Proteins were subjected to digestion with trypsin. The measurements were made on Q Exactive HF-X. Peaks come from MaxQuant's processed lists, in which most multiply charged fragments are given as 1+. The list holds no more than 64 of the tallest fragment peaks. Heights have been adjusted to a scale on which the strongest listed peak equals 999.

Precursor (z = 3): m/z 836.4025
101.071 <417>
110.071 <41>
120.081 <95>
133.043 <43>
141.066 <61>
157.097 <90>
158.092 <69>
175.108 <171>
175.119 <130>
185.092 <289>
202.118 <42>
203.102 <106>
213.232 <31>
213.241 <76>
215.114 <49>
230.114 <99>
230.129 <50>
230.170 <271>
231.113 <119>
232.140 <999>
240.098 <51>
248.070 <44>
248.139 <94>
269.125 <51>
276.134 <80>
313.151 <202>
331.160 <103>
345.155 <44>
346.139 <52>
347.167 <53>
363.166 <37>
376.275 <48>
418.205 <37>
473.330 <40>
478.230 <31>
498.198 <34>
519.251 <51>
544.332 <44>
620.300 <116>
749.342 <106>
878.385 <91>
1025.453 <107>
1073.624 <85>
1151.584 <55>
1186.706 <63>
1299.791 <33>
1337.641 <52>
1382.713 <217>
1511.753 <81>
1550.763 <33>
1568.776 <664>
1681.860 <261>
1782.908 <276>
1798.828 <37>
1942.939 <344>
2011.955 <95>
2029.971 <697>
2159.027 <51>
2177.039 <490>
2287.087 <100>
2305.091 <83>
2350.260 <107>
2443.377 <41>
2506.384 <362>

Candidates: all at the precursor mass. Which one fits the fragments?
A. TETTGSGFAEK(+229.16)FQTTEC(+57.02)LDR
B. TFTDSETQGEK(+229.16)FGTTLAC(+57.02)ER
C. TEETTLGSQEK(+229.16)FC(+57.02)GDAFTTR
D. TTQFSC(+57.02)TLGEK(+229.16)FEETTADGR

Selected: D, TTQFSC(+57.02)TLGEK(+229.16)FEETTADGR. Matched b and y ions per candidate: 2 for A, 1 for B, 1 for C and 21 for D.

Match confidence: 0.99
Marked peaks: {"101.071": "Q immonium", "120.081": "F immonium", "133.043": "C(cam) immonium", "158.092": "y1-NH3", "175.108": "a2", "175.119": "y1", "185.092": "b2-H2O", "202.118": "int(TQ-CO)", "203.102": "b2", "215.114": "y2-NH3", "230.114": "int(TQ)", "230.170": "intact tag", "232.140": "y2", "248.070": "int(SC(+57.02))", "248.139": "int(QF-CO)", "276.134": "int(QF)", "313.151": "b3-H2O", "331.160": "b3", "345.155": "int(QFS-H2O)", "347.167": "y3", "363.166": "int(QFS)", "418.205": "y4", "478.230": "b4", "519.251": "y5", "544.332": "int(GEK(+229.16))", "620.300": "y6", "749.342": "y7", "878.385": "y8", "1025.453": "y9", "1382.713": "y10", "1511.753": "y11", "1550.763": "y12-H2O", "1568.776": "y12", "1681.860": "y13", "1782.908": "y14", "1942.939": "y15", "2011.955": "y16-H2O", "2029.971": "y16", "2159.027": "y17-H2O", "2177.039": "y17", "2287.087": "y18-H2O", "2305.091": "y18"}